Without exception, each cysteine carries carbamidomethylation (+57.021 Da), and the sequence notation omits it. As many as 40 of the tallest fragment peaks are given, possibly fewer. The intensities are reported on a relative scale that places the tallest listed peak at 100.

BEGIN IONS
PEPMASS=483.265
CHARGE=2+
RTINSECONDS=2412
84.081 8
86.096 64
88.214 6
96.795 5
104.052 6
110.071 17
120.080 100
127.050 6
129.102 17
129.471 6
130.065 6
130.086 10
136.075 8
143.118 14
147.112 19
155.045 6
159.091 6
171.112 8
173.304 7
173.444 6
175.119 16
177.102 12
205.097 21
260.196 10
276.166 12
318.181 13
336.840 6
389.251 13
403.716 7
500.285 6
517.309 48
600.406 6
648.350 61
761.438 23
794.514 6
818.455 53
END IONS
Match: FGLMQITR (99%)
Molecular formula: C43H72N12O11S
Calculated monoisotopic mass: 964.5164 Da
Bonds covered: 7 of 7
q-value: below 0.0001
Measured neutral mass: 964.515 Da
Order not fixed by the main ion series: none
Peak assignments: {"175.119": "y1", "276.166": "y2", "389.251": "y3", "517.309": "y4", "648.350": "y5", "761.438": "y6", "818.455": "y7", "205.097": "b2", "318.181": "b3", "500.285": "y4-NH3", "177.102": "a2", "143.118": "int GL-CO", "171.112": "int GL", "86.096": "imm. L/I", "104.052": "imm. M", "120.080": "imm. F"}

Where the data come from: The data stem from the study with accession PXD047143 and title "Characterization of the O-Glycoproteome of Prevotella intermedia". Derived from Prevotella intermedia ATCC 25611 = DSM 20706. Recorded for this sample: strain: ATCC 25611. The proteins had been digested by trypsin. Note that the instrument was Orbitrap Fusion Lumos.